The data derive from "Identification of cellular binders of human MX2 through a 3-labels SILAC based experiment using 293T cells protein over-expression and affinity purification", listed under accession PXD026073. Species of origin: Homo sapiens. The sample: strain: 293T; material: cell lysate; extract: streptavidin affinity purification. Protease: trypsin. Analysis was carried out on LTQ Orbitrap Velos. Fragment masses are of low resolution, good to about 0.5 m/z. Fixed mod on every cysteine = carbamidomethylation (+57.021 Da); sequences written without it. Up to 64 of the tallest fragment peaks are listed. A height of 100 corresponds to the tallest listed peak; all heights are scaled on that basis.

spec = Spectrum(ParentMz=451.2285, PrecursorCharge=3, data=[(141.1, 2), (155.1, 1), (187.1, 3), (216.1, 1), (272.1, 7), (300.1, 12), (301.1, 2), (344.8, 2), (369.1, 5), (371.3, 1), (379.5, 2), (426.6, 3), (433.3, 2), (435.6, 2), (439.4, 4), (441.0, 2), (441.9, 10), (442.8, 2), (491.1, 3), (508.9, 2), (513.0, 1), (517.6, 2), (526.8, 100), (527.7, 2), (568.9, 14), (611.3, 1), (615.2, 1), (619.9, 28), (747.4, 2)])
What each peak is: 369.1 [y6²⁺], 426.6 [y7²⁺], 491.1 [y8²⁺], 526.8 [y9²⁺], 619.9 [y10²⁺], 300.1 [b2], 615.2 [b5], 272.1 [a2]
Best candidate: LWAEDSTEK[+8.0142]EK[+8.0142]
Certainty: near certain, 99%
Modified residues: a heavy SILAC label on K9 and a heavy SILAC label on K11; Theoretical neutral mass: 1350.6638 Da; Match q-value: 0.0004; Protein's organism: Homo sapiens; Measured neutral mass: 1350.664 Da; Order not fixed by the main ion series: S6-K11